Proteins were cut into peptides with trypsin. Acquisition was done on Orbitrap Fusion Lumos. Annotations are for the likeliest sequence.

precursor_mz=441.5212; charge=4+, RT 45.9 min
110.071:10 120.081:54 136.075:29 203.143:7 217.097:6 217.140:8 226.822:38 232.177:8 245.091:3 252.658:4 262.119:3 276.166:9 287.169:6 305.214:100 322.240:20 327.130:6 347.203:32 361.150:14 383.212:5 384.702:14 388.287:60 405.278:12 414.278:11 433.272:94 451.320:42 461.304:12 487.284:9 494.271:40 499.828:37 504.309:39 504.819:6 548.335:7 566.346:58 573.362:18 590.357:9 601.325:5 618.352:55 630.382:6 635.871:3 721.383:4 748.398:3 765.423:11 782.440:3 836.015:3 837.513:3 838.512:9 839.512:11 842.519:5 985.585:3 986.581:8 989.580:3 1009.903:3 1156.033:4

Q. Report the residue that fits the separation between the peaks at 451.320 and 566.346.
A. Taking the difference yields 115.026, in agreement with aspartate (D), residue mass 115.027.

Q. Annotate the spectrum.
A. 451.320 y1 +K[+304.2071]; 566.346 y2 +D; 499.828 y3 2+ +K[+304.2071]; 573.362 y4 2+ +F; 630.382 y5 2+ +N; 433.272 b1 +[+304.2071]-Q; 504.309 b2 +A; 618.352 b3 +N; 765.423 b4 +F; 548.335 y2-H2O; 487.284 b2-NH3; 601.325 b3-NH3; 748.398 b4-NH3; 405.278 a1; 590.357 a3; 262.119 internal-NF; 120.081 immonium F; 305.214 tag ion

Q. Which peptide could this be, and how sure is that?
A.
#1 [+304.2071]-QANFK[+304.2071]DK[+304.2071] [very high, 99%]

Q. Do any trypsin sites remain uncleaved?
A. Missed sites: 1, after K5.